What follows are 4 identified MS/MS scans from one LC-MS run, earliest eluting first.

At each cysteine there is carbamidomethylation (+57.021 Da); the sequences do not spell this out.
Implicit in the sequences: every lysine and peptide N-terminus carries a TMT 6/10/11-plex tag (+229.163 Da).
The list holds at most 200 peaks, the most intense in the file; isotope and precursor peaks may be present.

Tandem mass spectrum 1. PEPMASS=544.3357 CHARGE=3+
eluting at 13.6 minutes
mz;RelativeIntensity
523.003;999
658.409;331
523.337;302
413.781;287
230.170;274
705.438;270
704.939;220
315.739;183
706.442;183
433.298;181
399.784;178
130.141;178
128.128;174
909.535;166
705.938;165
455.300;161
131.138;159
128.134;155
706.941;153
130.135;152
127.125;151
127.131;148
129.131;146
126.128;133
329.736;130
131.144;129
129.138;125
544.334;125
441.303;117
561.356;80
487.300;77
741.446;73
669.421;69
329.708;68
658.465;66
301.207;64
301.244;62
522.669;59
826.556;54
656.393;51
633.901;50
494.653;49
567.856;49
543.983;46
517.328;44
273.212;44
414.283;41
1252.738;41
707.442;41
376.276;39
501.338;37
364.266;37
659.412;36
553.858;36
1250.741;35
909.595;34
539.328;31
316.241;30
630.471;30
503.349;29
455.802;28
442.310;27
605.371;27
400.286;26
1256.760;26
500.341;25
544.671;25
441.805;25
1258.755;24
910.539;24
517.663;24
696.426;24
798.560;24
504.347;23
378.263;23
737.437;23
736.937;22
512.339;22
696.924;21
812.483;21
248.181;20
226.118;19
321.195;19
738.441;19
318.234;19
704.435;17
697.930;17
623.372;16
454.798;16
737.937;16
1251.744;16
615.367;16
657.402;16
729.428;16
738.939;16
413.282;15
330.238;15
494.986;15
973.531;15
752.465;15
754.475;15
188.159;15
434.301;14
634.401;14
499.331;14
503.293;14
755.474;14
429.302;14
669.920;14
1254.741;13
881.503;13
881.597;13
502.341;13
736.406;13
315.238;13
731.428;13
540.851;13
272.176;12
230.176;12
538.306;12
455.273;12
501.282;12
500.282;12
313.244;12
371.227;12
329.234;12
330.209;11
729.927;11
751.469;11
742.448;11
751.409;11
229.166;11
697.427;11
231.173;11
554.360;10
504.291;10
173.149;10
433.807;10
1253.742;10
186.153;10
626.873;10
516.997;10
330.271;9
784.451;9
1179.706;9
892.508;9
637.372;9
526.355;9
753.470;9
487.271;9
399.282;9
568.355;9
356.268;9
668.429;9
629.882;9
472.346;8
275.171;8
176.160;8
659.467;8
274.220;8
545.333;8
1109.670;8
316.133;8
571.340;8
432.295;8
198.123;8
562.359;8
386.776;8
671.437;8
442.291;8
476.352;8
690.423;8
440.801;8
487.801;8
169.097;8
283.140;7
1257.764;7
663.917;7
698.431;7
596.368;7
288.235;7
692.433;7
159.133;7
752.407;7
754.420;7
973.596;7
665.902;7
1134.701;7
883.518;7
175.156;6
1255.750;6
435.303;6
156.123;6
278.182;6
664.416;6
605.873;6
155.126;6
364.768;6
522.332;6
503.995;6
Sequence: AKPAM[Oxidation]PQGK (confidence 99%)
Calculated monoisotopic mass: 1629.9845 Da
Intensity explained: 59%
Source protein: Isoform 2 of ATP-citrate synthase (Acly, P16638-2)
Protein positions: 470-478
Fragment annotation: 126.13 reporter; 127.13 reporter; 127.13 reporter; 128.13 reporter; 128.13 reporter; 129.13 reporter; 129.14 reporter; 130.14 reporter; 130.14 reporter; 131.14 reporter; 131.14 reporter; 230.17 whole tag; 231.17 whole tag 13C; 273.21 a1; 283.14 internal PQG; 301.21 b1; 316.13 internal PAM[Oxidation]; 321.20 y4-NH3 2+; 329.71 y4 2+; 329.74 b2 2+; 330.21 y4 2+ 13C; 330.24 b2 2+ 13C; 376.28 y1; 378.26 b3 2+; 413.78 b4 2+; 414.28 b4 2+ 13C; 433.30 y2; 434.30 y2 13C; 435.30 y2 13C2; 455.27 y7-CH4SO 2+; 487.27 y7 2+; 487.30 b5 2+; 487.80 b5 2+ 13C; 523.00 precursor-CH4SO 3+; 523.34 precursor-CH4SO 3+ 13C; 526.36 internal KPA; 544.33 precursor 3+; 544.67 precursor 3+ 13C; 561.36 y3; 562.36 y3 13C; 630.47 a2; 633.90 y8-CH4SO 2+; 634.40 y8-CH4SO 2+ 13C; 658.41 y4; 658.47 b2; 659.41 y4 13C; 659.47 b2 13C; 665.90 y8 2+; 741.45 y5-CH4SO; 742.45 y5-CH4SO 13C; 798.56 a4; 812.48 y6-CH4SO; 826.56 b4; 909.54 y7-CH4SO; 909.60 b5-CH4SO; 910.54 y7-CH4SO 13C; 973.53 y7; 973.60 b5; 1134.70 b7-CH4SO

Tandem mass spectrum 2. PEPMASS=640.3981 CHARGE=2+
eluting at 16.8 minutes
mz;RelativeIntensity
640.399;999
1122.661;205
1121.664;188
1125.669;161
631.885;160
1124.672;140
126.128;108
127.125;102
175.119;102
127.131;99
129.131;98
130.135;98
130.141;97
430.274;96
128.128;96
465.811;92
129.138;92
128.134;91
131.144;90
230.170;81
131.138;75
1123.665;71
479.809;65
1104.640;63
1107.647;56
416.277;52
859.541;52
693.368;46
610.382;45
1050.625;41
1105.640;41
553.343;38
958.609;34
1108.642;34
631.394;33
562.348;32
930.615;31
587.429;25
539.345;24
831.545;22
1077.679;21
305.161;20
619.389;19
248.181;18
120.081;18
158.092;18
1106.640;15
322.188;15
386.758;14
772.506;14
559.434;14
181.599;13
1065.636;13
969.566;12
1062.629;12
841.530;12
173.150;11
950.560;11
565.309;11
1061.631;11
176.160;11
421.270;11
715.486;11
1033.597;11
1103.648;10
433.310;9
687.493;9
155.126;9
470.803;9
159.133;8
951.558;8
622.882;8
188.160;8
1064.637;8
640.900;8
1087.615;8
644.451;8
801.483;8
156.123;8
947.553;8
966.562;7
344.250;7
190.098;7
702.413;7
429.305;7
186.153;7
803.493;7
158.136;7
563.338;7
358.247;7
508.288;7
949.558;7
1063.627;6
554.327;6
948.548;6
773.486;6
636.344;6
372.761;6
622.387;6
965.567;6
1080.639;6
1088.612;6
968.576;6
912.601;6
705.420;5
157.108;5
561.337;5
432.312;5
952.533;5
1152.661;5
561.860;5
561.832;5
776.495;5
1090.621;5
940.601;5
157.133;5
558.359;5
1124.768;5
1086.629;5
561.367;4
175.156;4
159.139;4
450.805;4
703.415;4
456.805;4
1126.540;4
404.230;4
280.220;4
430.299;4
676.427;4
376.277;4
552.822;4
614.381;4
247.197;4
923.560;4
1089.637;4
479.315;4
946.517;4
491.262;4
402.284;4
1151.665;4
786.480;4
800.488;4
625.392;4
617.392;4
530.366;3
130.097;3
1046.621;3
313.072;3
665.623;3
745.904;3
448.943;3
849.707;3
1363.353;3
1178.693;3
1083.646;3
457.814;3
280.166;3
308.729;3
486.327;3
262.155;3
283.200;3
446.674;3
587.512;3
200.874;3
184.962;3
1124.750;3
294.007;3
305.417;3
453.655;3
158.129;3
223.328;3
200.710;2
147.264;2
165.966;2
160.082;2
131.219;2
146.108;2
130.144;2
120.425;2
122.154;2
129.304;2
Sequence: KGAGSVFR (confidence 99%)
Calculated monoisotopic mass: 1278.7814 Da
Intensity explained: 61%
Fragment annotation: 120.08 imm. F; 126.13 reporter; 127.13 reporter; 127.13 reporter; 128.13 reporter; 128.13 reporter; 129.13 reporter; 129.14 reporter; 130.14 reporter; 130.14 reporter; 130.14 reporter; 131.14 reporter; 131.14 reporter; 157.11 y1-H2O; 158.09 y1-NH3; 175.12 y1; 230.17 whole tag; 305.16 y2-NH3; 322.19 y2; 386.76 b4 2+; 404.23 y3-NH3; 421.27 b5-H2O 2+; 430.27 b5 2+; 470.80 b6-H2O 2+; 479.81 b6 2+; 491.26 y4-NH3; 508.29 y4; 553.34 b7 2+; 559.43 a1; 565.31 y5; 587.43 b1; 631.39 precursor-H2O 2+; 631.89 precursor-NH3 2+; 636.34 y6; 640.40 precursor 2+; 640.90 precursor 2+ 13C; 644.45 b2; 687.49 a3; 693.37 y7; 715.49 b3; 772.51 b4; 831.55 a5; 841.53 b5-H2O; 859.54 b5; 930.62 a6; 940.60 b6-H2O; 958.61 b6

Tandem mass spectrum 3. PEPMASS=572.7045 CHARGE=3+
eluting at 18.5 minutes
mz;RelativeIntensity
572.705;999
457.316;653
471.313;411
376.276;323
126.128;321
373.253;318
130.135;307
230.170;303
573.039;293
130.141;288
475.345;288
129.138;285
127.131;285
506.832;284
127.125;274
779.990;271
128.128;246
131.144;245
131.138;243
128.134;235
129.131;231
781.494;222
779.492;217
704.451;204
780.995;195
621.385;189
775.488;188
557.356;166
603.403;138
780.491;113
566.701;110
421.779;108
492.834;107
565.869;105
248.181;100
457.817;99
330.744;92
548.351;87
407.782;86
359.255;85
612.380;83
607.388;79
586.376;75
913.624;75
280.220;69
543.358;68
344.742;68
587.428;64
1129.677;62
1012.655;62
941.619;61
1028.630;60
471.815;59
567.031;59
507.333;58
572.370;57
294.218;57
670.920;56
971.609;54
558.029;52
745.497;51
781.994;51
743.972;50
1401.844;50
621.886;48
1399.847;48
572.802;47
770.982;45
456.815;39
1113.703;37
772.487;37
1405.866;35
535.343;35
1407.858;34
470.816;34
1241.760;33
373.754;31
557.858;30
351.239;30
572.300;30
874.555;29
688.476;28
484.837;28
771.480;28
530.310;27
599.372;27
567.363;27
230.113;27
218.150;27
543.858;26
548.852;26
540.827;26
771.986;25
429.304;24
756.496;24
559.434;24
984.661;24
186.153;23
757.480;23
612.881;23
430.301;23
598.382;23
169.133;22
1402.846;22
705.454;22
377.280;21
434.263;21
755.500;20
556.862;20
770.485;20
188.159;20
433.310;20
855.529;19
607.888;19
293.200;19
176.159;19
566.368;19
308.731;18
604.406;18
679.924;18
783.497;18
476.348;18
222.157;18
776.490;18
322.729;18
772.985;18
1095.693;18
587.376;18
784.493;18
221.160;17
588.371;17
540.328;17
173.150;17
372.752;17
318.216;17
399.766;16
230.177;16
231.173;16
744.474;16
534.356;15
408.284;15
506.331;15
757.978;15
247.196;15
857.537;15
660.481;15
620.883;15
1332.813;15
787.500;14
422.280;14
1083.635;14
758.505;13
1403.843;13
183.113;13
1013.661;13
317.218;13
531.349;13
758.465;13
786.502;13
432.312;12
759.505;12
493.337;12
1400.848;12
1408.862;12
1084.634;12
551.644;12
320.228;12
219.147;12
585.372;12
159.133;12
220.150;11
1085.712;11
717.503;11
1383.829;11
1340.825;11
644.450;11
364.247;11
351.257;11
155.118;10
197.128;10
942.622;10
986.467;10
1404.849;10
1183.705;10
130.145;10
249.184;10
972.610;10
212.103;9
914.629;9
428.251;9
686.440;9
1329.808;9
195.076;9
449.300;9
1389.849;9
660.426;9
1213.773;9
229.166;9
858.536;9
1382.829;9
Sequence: KTGPVATQVK (confidence 99%)
Calculated monoisotopic mass: 1715.0914 Da
Intensity explained: 67%
Fragment annotation: 126.13 reporter; 127.13 reporter; 127.13 reporter; 128.13 reporter; 128.13 reporter; 129.13 reporter; 129.14 reporter; 130.14 reporter; 130.14 reporter; 130.15 reporter; 131.14 reporter; 131.14 reporter; 169.13 internal PV-CO; 197.13 internal PV; 212.10 internal TQ-H2O; 230.11 internal TQ; 230.17 whole tag; 231.17 whole tag 13C; 294.22 b1 2+; 344.74 b2 2+; 364.25 b3-H2O 2+; 373.25 b3 2+; 373.75 b3 2+ 13C; 376.28 y1; 377.28 y1 13C; 421.78 b4 2+; 422.28 b4 2+ 13C; 471.31 b5 2+; 471.82 b5 2+ 13C; 475.35 y2; 476.35 y2 13C; 506.83 b6 2+; 507.33 b6 2+ 13C; 548.35 b7-H2O 2+; 548.85 b7-H2O 2+ 13C; 557.36 b7 2+; 557.86 b7 2+ 13C; 559.43 a1; 566.70 precursor-H2O 3+; 567.03 precursor-H2O 3+ 13C; 567.36 precursor-H2O 3+ 13C2; 572.71 precursor 3+; 573.04 precursor 3+ 13C; 586.38 y3-NH3; 587.38 y3-NH3 13C; 587.43 b1; 603.40 y3; 604.41 y3 13C; 612.38 b8-H2O 2+; 612.88 b8-H2O 2+ 13C; 621.39 b8 2+; 621.89 b8 2+ 13C; 660.48 a2; 670.92 b9 2+; 686.44 y4-H2O; 688.48 b2; 704.45 y4; 705.45 y4 13C; 717.50 a3; 745.50 b3; 757.48 y5-H2O; 758.47 y5-NH3; 775.49 y5; 776.49 y5 13C; 857.54 y6-NH3; 858.54 y6-NH3 13C; 874.56 y6; 913.62 a5; 914.63 a5 13C; 941.62 b5; 942.62 b5 13C; 971.61 y7; 972.61 y7 13C; 984.66 a6; 1012.66 b6; 1013.66 b6 13C; 1028.63 y8; 1085.71 a7; 1095.69 b7-H2O; 1113.70 b7; 1129.68 y9; 1213.77 a8; 1241.76 b8; 1340.83 b9

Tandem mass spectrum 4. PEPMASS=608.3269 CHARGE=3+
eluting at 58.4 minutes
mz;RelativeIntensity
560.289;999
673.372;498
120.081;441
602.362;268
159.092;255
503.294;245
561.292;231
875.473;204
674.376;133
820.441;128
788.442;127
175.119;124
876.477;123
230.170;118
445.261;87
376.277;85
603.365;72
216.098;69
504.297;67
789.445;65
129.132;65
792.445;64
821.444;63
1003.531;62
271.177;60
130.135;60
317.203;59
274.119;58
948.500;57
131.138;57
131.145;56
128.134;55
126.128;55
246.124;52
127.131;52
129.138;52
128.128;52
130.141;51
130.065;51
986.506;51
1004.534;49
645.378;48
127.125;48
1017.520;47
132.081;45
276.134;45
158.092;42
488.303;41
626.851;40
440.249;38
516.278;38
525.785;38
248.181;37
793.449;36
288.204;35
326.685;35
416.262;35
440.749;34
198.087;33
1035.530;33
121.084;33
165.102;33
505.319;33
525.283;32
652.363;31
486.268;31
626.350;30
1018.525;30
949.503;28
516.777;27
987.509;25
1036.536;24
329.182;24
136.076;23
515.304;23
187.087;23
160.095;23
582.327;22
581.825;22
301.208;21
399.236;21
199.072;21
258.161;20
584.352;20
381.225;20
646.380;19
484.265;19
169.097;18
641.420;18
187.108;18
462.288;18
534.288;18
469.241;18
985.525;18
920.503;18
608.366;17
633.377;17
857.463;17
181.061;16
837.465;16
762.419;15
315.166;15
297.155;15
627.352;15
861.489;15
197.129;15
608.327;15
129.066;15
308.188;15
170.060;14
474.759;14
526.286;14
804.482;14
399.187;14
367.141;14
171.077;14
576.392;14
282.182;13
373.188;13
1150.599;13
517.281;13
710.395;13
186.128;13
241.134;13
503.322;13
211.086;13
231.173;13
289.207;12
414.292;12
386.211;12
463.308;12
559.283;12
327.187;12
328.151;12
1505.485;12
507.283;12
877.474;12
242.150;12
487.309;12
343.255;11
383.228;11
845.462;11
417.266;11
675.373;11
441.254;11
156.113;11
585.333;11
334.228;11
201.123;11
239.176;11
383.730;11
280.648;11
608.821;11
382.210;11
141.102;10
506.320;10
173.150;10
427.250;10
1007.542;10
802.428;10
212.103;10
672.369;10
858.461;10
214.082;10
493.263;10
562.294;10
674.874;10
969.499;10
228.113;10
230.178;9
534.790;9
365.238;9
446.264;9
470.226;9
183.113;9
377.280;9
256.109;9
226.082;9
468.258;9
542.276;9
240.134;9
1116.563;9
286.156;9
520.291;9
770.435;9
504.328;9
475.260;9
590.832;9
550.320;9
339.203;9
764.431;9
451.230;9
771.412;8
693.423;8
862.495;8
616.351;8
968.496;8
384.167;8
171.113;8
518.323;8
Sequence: SQDLFQSWVSQLR (confidence 99%)
Calculated monoisotopic mass: 1821.9576 Da
Intensity explained: 78%
Source protein: Oxysterol-binding protein (Osbpl7, A0ABK0L2K0)
Protein positions: 126-138
Fragment annotation: 120.08 imm. F; 121.08 imm. F 13C; 126.13 reporter; 127.13 reporter; 127.13 reporter; 128.13 reporter; 128.13 reporter; 129.13 reporter; 129.14 reporter; 130.14 reporter; 130.14 reporter; 131.14 reporter; 131.15 reporter; 158.09 y1-NH3; 159.09 imm. W; 160.10 imm. W 13C; 169.10 internal VS-H2O; 175.12 y1; 187.11 internal VS; 198.09 internal QS-H2O; 216.10 internal QS; 230.17 whole tag; 231.17 whole tag 13C; 242.15 internal QL; 246.12 internal SW-CO; 256.11 internal SW-H2O; 258.16 internal WV-CO; 271.18 y2-NH3; 274.12 internal SW; 276.13 internal FQ; 286.16 internal WV; 288.20 y2; 289.21 y2 13C; 297.16 internal VSQ-H2O; 315.17 internal VSQ; 317.20 b1; 329.18 internal SQL; 373.19 internal SWV; 386.21 y6-NH3 2+; 399.24 y3-NH3; 416.26 y3; 417.27 y3 13C; 427.25 b2-H2O; 445.26 b2; 446.26 b2 13C; 486.27 y4-NH3; 493.26 y8-H2O 2+; 503.29 y4; 504.30 y4 13C; 542.28 b3-H2O; 560.29 b3; 561.29 b3 13C; 562.29 b3 13C2; 584.35 y5-H2O; 585.33 y5-NH3; 602.36 y5; 603.37 y5 13C; 608.33 precursor 3+; 645.38 a4; 646.38 a4 13C; 673.37 b4; 674.38 b4 13C; 675.37 b4 13C2; 770.44 y6-H2O; 771.41 y6-NH3; 788.44 y6; 789.45 y6 13C; 792.45 a5; 793.45 a5 13C; 802.43 b5-H2O; 820.44 b5; 821.44 b5 13C; 857.46 y7-H2O; 858.46 y7-H2O 13C; 875.47 y7; 876.48 y7 13C; 877.47 y7 13C2; 920.50 a6; 948.50 b6; 949.50 b6 13C; 985.53 y8-H2O; 986.51 y8-NH3; 987.51 y8-NH3 13C; 1003.53 y8; 1004.53 y8 13C; 1007.54 a7; 1017.52 b7-H2O; 1018.53 b7-H2O 13C; 1035.53 b7; 1036.54 b7 13C; 1150.60 y9

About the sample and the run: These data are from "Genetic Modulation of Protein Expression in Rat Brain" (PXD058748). Derived from Rattus norvegicus. Digestion of the proteins employed trypsin. Instrument and fragmentation method: Orbitrap Fusion, HCD.